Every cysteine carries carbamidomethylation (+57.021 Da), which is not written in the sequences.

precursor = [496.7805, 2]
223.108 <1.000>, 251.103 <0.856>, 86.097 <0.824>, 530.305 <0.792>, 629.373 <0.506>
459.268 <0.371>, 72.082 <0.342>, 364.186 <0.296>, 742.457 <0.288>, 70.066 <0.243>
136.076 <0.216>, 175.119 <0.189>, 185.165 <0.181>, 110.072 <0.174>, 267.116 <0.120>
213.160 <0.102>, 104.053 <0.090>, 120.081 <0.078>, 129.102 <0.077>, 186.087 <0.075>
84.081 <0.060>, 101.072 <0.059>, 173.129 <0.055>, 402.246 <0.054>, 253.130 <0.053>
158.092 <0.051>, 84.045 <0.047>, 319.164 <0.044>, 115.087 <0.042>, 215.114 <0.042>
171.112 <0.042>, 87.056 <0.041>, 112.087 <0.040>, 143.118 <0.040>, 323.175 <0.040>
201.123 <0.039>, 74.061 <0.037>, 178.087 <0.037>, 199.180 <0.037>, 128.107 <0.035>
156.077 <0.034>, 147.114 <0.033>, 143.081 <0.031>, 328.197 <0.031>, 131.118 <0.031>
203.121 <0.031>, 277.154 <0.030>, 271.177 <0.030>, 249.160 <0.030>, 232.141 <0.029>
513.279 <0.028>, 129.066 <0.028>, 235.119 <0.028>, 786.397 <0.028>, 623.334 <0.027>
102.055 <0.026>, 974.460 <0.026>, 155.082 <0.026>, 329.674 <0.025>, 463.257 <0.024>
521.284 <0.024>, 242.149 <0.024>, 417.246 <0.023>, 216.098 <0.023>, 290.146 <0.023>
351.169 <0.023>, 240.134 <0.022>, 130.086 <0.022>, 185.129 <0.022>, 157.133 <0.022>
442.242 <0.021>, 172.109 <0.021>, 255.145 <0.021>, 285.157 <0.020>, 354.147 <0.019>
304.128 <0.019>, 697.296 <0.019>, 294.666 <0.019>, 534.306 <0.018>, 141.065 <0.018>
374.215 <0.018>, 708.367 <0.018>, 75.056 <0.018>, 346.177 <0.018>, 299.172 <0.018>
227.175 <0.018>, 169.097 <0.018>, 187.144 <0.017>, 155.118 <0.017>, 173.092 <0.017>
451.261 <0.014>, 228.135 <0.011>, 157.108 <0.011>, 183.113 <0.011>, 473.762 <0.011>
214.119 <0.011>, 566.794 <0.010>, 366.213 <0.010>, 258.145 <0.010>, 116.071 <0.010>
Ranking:
#1 SYLVAGGLGR [99%]
Formula: C44H73N13O13
Precursor mass error: +1.4 ppm
Explained intensity: 74%
Bonds covered: 7 of 9
Protein: Non-ribosomal peptide synthase/polyketide synthase (MXAN_4299, Q1D4E9)
Position in protein: 2587-2596
Observed mass: 991.546 Da
Marked peaks:
* 175.119 = y1
* 232.141 = y2
* 402.246 = y4
* 459.268 = y5
* 530.305 = y6
* 629.373 = y7
* 742.457 = y8
* 251.103 = b2
* 364.186 = b3
* 463.257 = b4
* 157.108 = y1-H2O
* 158.092 = y1-NH3
* 215.114 = y2-NH3
* 328.197 = y3-NH3
* 442.242 = y5-NH3
* 513.279 = y6-NH3
* 346.177 = b3-H2O
* 223.108 = a2
* 101.072 = int AG-CO
* 129.066 = int AG
* 143.118 = int VA-CO
* 171.112 = int VA
* 185.165 = int LV-CO
* 186.087 = int AGG
* 213.160 = int LV
* 228.135 = int VAG
* 249.160 = int YL-CO
* 277.154 = int YL
* 285.157 = int VAGG
* 299.172 = int AGGL
* 72.082 = immonium V
* 86.097 = immonium L/I
* 112.087 = immonium R-NH3
* 136.076 = immonium Y

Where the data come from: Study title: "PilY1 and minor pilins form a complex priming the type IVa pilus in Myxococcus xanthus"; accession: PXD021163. Source species: Myxococcus xanthus DK 1622. The sample: strain: DK1622 derivative. Proteins were proteolysed with trypsin. The measurements were made on Q Exactive.